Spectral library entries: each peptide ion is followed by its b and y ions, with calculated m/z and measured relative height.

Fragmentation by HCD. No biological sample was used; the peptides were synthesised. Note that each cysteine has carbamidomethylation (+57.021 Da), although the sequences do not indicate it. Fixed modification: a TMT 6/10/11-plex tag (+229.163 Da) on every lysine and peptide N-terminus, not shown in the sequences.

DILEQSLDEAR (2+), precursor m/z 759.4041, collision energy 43
175.119 519 y1
246.156 649 y2
302.158 10 y5 2+
345.197 999 b1
375.199 609 y3
458.281 450 b2
490.226 60 y4
571.365 390 b3
603.310 40 y5
690.342 60 y6
700.408 340 b4
818.400 90 y7
828.466 160 b5
915.498 90 b6
947.443 70 y8
1060.527 70 y9
1143.609 60 b8
1173.611 130 y10
1272.652 10 b9

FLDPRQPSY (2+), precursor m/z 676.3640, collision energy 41
182.081 30 y1
269.113 100 y2
366.166 90 y3
377.239 340 b1
429.755 20 b5 2+
490.323 210 b2
494.225 20 y4
605.350 999 b3
650.326 30 y5
702.402 10 b4
747.378 949 y6

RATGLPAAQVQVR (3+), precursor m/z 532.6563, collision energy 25
175.119 210 y1
274.187 60 y2
308.192 100 b4 2+
315.190 60 y5 2+
364.734 569 b5 2+
402.246 100 y3
413.261 290 b6 2+
434.754 999 y8 2+
448.779 390 b7 2+
484.298 400 b8 2+
501.314 200 y4
548.327 380 b9 2+
597.861 230 b10 2+
629.373 310 y5
661.891 370 b11 2+
700.410 350 y6
711.425 440 b12 2+
728.462 549 b5
771.447 260 y7
868.500 500 y8
967.589 60 b8

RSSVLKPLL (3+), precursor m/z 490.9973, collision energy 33
132.102 30 y1
193.639 30 b1 2+
237.155 30 b2 2+
245.186 80 y2
280.671 50 b3 2+
330.206 40 b4 2+
342.239 320 y3
386.748 100 b5 2+
565.377 999 b6 2+
670.445 50 b8 2+
699.497 80 y4
772.488 30 b5
812.581 30 y5

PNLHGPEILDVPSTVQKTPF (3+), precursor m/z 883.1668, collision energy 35
166.086 20 y1
263.139 110 y2
346.208 50 b4 2+
374.719 110 b5 2+
423.245 30 b6 2+
441.266 40 b2
487.766 769 b7 2+
544.309 380 b8 2+
554.350 160 b3
600.851 100 b9 2+
617.356 50 y9 2+
658.364 999 b10 2+
691.409 330 b4
707.898 80 b11 2+
721.445 110 y4
748.430 140 b5
849.503 120 y5
948.572 60 y6
974.526 50 b7
1049.619 30 y7
1087.610 40 b8
1136.651 50 y8
1200.694 20 b9
1233.704 250 y9
1315.721 130 b10
1414.789 30 b11

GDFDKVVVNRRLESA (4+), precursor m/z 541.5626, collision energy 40
177.087 162 y2
402.219 297 b2
500.646 297 y11 3+
511.290 999 b5 2+
522.301 27 y9 2+
530.312 54 b10 3+
549.287 135 b3
560.824 486 b6 2+
575.315 54 y5
588.011 162 y13 3+
610.358 162 b7 2+
659.892 27 b8 2+
664.314 216 b4

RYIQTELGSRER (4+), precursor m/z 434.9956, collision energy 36
175.119 481 y1
193.639 205 b1 2+
230.635 24 y3 2+
274.151 36 y4 2+
275.171 84 b2 2+
302.662 108 y5 2+
304.162 193 y2
331.713 156 b3 2+
359.204 746 y6 2+
386.271 36 b1
395.742 349 b4 2+
423.725 217 y7 2+
446.266 433 b5 2+
460.263 24 y3
474.249 614 y8 2+
478.607 72 b10 3+
510.787 999 b6 2+
521.621 132 b11 3+
538.278 373 y9 2+
547.295 108 y4
549.335 120 b2
567.329 84 b7 2+
594.820 120 y10 2+
595.840 169 b8 2+
604.316 180 y5
639.356 60 b9 2+
662.419 108 b3
676.352 180 y11 2+
717.400 60 y6
790.477 72 b4
846.443 48 y7
891.525 36 b5
1020.568 72 b6

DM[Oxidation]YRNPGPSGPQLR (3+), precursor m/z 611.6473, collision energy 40
175.119 999 y1
288.203 90 y2
345.197 559 b1
377.714 230 y7 2+
406.202 170 b4 2+
454.751 170 y9 2+
463.224 110 b5 2+
492.233 150 b2
513.314 180 y4
540.261 130 b7 2+
570.336 370 y5
589.823 90 y11 2+
632.303 80 b9 2+
655.296 40 b3
657.368 250 y6
660.814 250 b10 2+
671.355 320 y12 2+
744.872 50 y13 2+
754.421 719 y7
773.370 70 b12 2+
811.442 470 y8
908.495 929 y9
1022.538 240 y10